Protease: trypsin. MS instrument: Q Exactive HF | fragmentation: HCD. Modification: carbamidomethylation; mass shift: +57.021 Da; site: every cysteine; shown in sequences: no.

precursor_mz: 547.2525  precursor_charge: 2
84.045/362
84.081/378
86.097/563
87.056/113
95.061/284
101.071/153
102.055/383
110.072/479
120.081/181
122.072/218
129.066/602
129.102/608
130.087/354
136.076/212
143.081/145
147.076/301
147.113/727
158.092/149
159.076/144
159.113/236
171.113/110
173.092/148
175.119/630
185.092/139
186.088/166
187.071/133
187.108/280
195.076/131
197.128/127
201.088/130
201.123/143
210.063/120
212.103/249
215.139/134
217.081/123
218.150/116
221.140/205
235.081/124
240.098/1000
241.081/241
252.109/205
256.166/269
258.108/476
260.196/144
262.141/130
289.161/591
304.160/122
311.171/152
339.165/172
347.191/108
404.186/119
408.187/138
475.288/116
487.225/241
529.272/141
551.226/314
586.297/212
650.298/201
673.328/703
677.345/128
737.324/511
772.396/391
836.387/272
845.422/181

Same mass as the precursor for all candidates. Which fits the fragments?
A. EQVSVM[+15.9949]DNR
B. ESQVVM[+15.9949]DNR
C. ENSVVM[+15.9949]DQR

EQVSVM[+15.9949]DNR (A). Matched b and y ions: 8 for A, 6 for B and 2 for C.

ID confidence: 99%
Ions assigned:
y1: 175.119
y2: 289.161
y3: 404.186
y4: 551.226
y5: 650.298
y6: 737.324
y7: 836.387
b2: 258.108
y1-NH3: 158.092
y4-CH4SO: 487.225
y5-CH4SO: 586.297
y6-CH4SO: 673.328
y7-CH4SO: 772.396
b2-H2O: 240.098
b2-NH3: 241.081
b3-H2O: 339.165
a1: 102.055
immonium E-H2O: 84.045
immonium N: 87.056
immonium Q: 101.071